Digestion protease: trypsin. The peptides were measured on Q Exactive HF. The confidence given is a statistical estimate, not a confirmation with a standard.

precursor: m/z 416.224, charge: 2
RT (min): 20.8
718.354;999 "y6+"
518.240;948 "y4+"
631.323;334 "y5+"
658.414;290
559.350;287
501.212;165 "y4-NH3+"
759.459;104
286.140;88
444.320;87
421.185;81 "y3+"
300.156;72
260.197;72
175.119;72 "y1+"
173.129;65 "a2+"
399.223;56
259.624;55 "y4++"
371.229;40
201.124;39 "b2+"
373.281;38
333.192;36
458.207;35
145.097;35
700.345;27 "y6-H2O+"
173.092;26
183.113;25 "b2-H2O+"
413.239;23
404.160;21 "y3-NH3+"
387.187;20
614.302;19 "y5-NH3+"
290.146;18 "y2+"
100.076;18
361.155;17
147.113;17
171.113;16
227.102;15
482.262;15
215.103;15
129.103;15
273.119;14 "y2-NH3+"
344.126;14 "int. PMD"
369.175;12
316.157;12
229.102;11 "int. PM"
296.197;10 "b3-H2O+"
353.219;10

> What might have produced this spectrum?
ISLPMDR
Match confidence: 99%

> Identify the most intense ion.
The identity of the m/z 718.354 peak is y6+: the last 6 residues (SLPMDR), charge 1+.